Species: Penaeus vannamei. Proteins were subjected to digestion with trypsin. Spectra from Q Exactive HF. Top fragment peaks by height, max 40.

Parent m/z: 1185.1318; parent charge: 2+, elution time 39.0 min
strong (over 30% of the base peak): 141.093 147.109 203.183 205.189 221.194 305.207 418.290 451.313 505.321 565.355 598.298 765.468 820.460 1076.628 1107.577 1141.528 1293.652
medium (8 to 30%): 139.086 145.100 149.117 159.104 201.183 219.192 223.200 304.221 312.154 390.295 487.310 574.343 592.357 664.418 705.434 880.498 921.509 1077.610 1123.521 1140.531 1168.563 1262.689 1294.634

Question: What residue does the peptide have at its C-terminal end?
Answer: Lysine, written K.

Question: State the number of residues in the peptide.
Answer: Residues: 17.

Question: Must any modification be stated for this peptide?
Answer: Yes. The peptide carries the following: an iTRAQ 8-plex tag on the N-terminus and an iTRAQ 8-plex tag on K17.

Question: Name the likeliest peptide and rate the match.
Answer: [+304.2054]-LSSLDTADGEPVDTVNK[+304.2054] 0.99

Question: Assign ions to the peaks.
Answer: intact tag (305.207), int. PVD (312.154), a1 (390.295), b1 (418.290), y1 (451.313), b2-H2O (487.310), b2 (505.321), y2 (565.355), b3-H2O (574.343), b3 (592.357), y3 (664.418), b4 (705.434), y4 (765.468), b5 (820.460), y5 (880.498), b6 (921.509), y7 (1076.628), b8 (1107.577), y9 (1262.689), b10 (1293.652)